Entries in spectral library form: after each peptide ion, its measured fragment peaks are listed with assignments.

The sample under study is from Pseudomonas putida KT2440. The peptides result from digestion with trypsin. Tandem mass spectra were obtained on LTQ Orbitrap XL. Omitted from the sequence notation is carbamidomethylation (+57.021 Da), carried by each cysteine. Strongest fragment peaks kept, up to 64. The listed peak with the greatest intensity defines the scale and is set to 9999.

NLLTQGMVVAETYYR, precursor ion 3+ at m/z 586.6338
136.076: 1696 "immonium Y"
175.119: 2239 "y1"
200.139: 5784 "a2"
227.102: 1001
228.134: 2686 "b2"
338.181: 446 "y2"
341.218: 449 "b3"
363.167: 1749
389.237: 454
469.230: 954
476.249: 1030
501.249: 1039 "y3"
570.326: 1170 "b5"
602.291: 4555 "y4"
615.334: 9999
627.347: 561 "b6"
728.422: 2936
731.333: 5753 "y5"
800.386: 477
802.373: 9940 "y6"
818.403: 1659
841.501: 4752
857.440: 461
901.439: 5428 "y7"
1000.510: 939 "y8"
ID confidence: 0.99

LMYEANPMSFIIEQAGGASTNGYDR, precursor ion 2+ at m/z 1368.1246
245.131: 666 "b2"
293.112: 744 "int YE"
364.151: 646 "int YEA"
510.230: 287 "y4"
705.292: 811 "b6-NH3"
722.311: 765 "b6"
812.350: 2154 "y7"
940.415: 772 "y9"
997.431: 4388 "y10"
1068.471: 3255 "y11"
1196.524: 2715 "y12"
1325.563: 5424 "y13"
1438.656: 6126 "y14"
1551.731: 3647 "y15"
1698.817: 2205 "y16"
1699.787: 1234
1785.834: 2873 "y17"
2013.933: 9999 "y19"
2015.875: 734
2127.986: 1643 "y20"
ID confidence: 0.99

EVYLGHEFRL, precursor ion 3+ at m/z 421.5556
110.071: 344 "immonium H"
136.075: 9999 "immonium Y"
148.954: 1019
178.052: 1733
183.113: 5863
185.164: 2508
195.087: 650 "int GH"
201.123: 1382 "a2"
209.971: 3477
213.159: 3636
241.996: 278
249.159: 2228
258.650: 985
351.189: 3361 "y5 2+"
362.181: 569
379.700: 6215 "y6 2+"
435.269: 629 "y3"
436.239: 3313 "y7 2+"
516.292: 5074
517.771: 1289 "y8 2+"
564.316: 1806 "y4"
629.378: 1246
758.390: 2618 "y6"
ID confidence: 0.99